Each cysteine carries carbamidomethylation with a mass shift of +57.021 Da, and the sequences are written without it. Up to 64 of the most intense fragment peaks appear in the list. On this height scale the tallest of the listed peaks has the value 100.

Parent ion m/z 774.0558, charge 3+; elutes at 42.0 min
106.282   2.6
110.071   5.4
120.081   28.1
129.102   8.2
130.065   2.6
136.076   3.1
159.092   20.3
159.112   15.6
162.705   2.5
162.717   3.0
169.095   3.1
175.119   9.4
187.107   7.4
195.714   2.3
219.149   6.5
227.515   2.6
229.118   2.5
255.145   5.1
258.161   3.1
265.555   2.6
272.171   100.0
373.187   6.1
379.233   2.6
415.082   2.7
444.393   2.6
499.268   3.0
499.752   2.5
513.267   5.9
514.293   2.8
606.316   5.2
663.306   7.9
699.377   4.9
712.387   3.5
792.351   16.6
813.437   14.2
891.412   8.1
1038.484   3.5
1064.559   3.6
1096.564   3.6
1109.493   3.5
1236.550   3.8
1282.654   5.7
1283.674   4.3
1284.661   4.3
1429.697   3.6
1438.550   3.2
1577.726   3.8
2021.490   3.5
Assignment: SVWVARNPPGFAFVEFEDPR
Estimated confidence: very high, 99%
Molecular formula: C109H154N28O29
Share of listed intensity explained: 71%
Bonds covered: 11 of 19
Protein: Serine/arginine-rich splicing factor 3 (SRSF3, P84103)
Location: 38-57
Peak annotations:
ion	m/z
y1	175.119
y2	272.171
y5	663.306
y6	792.351
y7	891.412
y8	1038.484
b2	187.107
b3	373.187
b7	813.437
b10	1064.559
b11++	606.316
b12	1282.654
y2-NH3	255.145
b2-H2O	169.095
a2	159.112
int. VE	229.118
immonium F	120.081
immonium W	159.092

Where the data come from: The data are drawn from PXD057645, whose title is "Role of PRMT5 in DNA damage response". Sample source (organism): Homo sapiens. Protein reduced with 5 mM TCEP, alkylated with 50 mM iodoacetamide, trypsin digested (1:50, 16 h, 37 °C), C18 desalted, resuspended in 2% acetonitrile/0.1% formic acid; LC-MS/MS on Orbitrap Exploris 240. The protease used was trypsin. MS2 spectra: HCD, acquired on Orbitrap Exploris 240.